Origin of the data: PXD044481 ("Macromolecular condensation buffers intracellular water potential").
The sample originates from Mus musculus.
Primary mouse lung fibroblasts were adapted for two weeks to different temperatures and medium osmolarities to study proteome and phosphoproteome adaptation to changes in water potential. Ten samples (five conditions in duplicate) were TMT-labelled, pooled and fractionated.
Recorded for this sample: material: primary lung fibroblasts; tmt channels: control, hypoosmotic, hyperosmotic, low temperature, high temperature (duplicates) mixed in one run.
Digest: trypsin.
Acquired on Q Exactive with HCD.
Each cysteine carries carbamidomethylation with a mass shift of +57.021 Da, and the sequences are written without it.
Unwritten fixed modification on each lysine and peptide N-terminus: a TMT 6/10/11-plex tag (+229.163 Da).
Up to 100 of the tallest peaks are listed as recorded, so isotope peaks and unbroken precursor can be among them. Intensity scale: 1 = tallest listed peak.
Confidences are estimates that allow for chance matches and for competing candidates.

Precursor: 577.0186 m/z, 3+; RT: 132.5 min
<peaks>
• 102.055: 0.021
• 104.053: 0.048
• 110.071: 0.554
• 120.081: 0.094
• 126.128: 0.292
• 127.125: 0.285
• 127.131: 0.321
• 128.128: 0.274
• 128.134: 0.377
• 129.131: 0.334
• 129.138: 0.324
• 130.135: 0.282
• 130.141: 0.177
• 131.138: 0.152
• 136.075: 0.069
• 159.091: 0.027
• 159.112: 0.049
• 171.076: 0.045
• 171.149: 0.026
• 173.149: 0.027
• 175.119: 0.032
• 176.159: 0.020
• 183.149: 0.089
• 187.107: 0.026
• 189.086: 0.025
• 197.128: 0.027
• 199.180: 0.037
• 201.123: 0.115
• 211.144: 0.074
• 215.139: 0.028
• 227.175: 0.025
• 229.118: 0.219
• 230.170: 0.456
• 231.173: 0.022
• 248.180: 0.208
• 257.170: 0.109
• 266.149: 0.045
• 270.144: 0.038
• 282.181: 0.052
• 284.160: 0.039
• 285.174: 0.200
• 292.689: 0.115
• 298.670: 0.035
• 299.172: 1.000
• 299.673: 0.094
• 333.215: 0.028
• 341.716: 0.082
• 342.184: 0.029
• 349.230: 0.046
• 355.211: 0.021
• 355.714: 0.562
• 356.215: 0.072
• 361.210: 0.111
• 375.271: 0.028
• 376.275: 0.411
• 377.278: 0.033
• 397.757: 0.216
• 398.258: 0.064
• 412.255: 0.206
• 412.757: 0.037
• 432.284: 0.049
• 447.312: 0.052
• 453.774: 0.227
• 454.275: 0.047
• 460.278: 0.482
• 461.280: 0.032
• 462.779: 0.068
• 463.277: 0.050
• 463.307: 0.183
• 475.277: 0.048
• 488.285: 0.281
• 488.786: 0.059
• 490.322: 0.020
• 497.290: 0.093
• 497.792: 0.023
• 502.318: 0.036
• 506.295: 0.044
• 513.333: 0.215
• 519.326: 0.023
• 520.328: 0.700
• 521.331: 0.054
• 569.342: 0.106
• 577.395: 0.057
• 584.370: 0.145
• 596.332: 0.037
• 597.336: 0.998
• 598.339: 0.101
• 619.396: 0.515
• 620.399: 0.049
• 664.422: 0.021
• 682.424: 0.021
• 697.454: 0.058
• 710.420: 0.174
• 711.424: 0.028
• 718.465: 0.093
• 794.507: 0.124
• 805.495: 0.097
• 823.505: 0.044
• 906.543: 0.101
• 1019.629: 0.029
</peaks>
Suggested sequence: MVHILTSVVGSK
Confidence in the match: 99%
Theoretical neutral mass: 1728.0374 Da
Matched intensity: 77%
Backbone bonds with an ion: 11 of 11
Source protein: Ataxin-2 (Atxn2, O70305)
Measured neutral mass: 1728.034 Da
Explained peaks: 104.05 = immonium M, 110.07 = immonium H, 126.13 = reporter ion, 127.13 = reporter ion, 127.13 = reporter ion, 128.13 = reporter ion, 128.13 = reporter ion, 129.13 = reporter ion, 129.14 = reporter ion, 130.14 = reporter ion, 130.14 = reporter ion, 131.14 = reporter ion, 159.11 = internal-SV-CO, 171.08 = internal-TS-H2O, 187.11 = internal-SV, 189.09 = internal-TS, 197.13 = internal-LT-H2O, 199.18 = internal-IL-CO, 215.14 = internal-LT, 227.18 = internal-IL, 230.17 = tag ion, 231.17 = tag ion 13C, 299.17 = b3++, 299.67 = b3++ 13C, 333.22 = a1, 355.71 = b4++, 356.22 = b4++ 13C, 361.21 = b1, 376.28 = y1, 377.28 = y1 13C, 412.26 = b5++, 412.76 = b5++ 13C, 432.28 = a2, 453.77 = y7++, 454.28 = y7++ 13C, 460.28 = b2, 461.28 = b2 13C, 462.78 = b6++, 463.28 = b6++ 13C, 463.31 = y2, 497.29 = b7-H2O++, 497.79 = b7-H2O++ 13C, 502.32 = y3-H2O, 506.30 = b7++, 520.33 = y3, 521.33 = y3 13C, 569.34 = a3, 597.34 = b3, 598.34 = b3 13C, 619.40 = y4, 620.40 = y4 13C, 682.42 = a4, 710.42 = b4, 711.42 = b4 13C, 718.47 = y5, 805.50 = y6, 823.51 = b5, 906.54 = y7, 1019.63 = y8